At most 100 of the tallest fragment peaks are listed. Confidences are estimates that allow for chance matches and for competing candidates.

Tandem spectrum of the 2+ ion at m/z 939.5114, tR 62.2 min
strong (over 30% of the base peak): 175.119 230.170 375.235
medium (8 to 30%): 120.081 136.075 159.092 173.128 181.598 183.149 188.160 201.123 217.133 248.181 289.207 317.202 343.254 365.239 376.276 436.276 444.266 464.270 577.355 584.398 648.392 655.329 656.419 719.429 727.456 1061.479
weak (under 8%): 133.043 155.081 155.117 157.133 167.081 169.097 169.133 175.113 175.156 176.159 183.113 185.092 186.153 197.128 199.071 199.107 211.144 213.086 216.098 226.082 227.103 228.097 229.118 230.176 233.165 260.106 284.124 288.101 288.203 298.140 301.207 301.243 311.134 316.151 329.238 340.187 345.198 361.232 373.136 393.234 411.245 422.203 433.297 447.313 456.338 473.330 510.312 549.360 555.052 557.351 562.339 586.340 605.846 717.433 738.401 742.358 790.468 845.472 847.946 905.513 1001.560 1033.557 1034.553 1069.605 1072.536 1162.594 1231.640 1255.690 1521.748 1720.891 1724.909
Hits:
1) (tmt)-SFLAAANEEILDSLR: 99%
PTMs: a TMT 6/10/11-plex tag on the N-terminus | Molecular formula: C80[13C]4H137N20[15N]O27 | Calculated monoisotopic mass: 1877.0097 Da | Matched intensity: 38% | Cleavages seen: 11 of 14 | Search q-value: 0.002 | Neutral mass: 1877.008 Da | Order not fixed by the main ion series: N7-E8, I10-D12
Interpreted peaks: 120.081 -> immonium F, 175.119 -> y1, 230.170 -> tag ion, 288.203 -> y2, 289.207 -> a1, 298.140 -> internal LDS-H2O, 316.151 -> internal LDS, 317.202 -> b1, 373.136 -> internal NEE, 375.235 -> y3, 436.276 -> a2, 464.270 -> b2, 549.360 -> a3, 577.355 -> b3, 648.392 -> b4, 719.429 -> b5, 790.468 -> b6, 845.472 -> y7, 1033.557 -> b8, 1162.594 -> b9

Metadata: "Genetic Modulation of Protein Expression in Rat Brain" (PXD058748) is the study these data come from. The material is from Rattus norvegicus. Sample details: material: whole brain. Digested with trypsin. Instrument: Orbitrap Fusion; fragmentation: HCD.